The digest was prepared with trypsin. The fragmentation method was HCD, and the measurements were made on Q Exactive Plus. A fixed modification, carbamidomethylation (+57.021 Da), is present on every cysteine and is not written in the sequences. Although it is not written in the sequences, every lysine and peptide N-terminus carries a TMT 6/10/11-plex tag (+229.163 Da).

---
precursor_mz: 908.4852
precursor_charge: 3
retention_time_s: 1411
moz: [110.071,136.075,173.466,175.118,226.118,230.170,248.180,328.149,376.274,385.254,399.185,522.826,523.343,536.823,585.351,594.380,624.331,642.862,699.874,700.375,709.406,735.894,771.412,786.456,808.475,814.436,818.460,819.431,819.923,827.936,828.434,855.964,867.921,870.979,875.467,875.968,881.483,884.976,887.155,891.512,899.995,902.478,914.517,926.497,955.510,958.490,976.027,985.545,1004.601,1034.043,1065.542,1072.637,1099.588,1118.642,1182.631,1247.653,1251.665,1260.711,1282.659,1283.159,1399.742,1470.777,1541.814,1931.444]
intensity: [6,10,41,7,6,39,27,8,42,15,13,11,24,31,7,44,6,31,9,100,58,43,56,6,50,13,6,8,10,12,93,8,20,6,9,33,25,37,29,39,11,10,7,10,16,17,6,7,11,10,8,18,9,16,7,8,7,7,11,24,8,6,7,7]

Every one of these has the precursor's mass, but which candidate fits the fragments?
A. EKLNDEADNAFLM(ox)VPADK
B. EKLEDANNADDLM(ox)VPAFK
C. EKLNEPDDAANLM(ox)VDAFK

EKLNEPDDAANLM(ox)VDAFK, option C.

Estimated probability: 99%
Fragment ions: 230.170 whole tag | 376.274 y1 | 523.343 y2 | 536.823 b5 2+ | 585.351 b6 2+ | 594.380 y3 | 642.862 b7 2+ | 700.375 b8 2+ | 709.406 y4 | 735.894 b9 2+ | 771.412 b10 2+ | 808.475 y5 | 819.431 b11-H2O 2+ | 819.923 b11-NH3 2+ | 828.434 b11 2+ | 875.968 b12-H2O 2+ | 884.976 b12 2+ | 887.155 p-CH4SO 3+ | 891.512 y6-CH4SO | 902.478 p-H2O 3+ | 955.510 y6 | 958.490 b13 2+ | 1004.601 y7-CH4SO | 1065.542 b15 2+ | 1072.637 b5 | 1118.642 y8-CH4SO | 1182.631 y8 | 1260.711 y10-CH4SO | 1399.742 b8 | 1470.777 b9 | 1541.814 b10